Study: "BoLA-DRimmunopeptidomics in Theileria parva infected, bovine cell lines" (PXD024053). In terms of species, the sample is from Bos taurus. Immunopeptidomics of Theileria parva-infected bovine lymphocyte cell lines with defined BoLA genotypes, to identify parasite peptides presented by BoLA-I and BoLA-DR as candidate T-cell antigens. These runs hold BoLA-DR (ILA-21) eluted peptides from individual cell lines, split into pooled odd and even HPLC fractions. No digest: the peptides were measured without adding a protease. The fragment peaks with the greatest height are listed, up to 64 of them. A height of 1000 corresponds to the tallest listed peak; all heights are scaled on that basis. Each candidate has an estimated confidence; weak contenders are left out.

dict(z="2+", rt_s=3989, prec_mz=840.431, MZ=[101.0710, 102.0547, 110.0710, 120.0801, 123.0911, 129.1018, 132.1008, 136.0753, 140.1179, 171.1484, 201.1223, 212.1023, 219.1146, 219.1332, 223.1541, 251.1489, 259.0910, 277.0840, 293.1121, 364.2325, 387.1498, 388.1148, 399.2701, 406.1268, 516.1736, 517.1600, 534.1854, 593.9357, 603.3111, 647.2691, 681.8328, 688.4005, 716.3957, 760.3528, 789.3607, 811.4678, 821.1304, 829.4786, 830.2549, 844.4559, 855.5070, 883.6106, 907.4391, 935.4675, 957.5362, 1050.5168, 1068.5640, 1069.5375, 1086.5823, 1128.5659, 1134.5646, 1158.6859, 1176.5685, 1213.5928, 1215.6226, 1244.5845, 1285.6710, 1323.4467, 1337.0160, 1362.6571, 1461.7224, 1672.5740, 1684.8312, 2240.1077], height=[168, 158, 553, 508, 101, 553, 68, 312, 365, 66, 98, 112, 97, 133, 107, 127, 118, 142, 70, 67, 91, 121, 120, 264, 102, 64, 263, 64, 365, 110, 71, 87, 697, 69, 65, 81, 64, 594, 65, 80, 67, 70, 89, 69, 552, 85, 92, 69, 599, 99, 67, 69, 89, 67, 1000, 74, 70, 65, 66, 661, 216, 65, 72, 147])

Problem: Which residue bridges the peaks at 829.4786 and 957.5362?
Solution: The residue mass of glutamine (Q) is 128.0586, which matches the gap of 128.0576.

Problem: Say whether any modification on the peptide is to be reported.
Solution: Yes. Modification(s): oxidation on M11.

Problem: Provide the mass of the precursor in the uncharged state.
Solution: 1678.847 Da, i.e. (m/z − 1.00728) × 2.

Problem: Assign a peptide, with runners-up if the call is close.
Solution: LPQTYIIQEEM[Oxidation]VVT
Conf.: 0.98

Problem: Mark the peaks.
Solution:
| m/z | ion |
|---|---|
| 219.1332 | y2 |
| 603.3111 | b5 |
| 716.3957 | b6 |
| 829.4786 | b7 |
| 957.5362 | b8 |
| 1086.5823 | b9 |
| 1215.6226 | b10 |
| 1362.6571 | b11 |
| 1461.7224 | b12 |
| 102.0547 | y1-H2O |
| 201.1223 | y2-H2O |
| 811.4678 | b7-H2O |
| 1068.5640 | b9-H2O |
| 688.4005 | a6 |
| 259.0910 | internal EE |
| 277.0840 | internal EM[Oxidation] |
| 387.1498 | internal QEE |
| 388.1148 | internal EEM[Oxidation]-H2O |
| 406.1268 | internal EEM[Oxidation] |
| 534.1854 | internal QEEM[Oxidation] |
| 101.0710 | immonium Q |
| 136.0753 | immonium Y |

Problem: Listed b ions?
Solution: b5, b6, b7, b8, b9, b10, b11 and b12.

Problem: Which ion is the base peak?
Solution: That's b10 at m/z 1215.6226, in other words the first 10 residues (LPQTYIIQEE), charge 1+.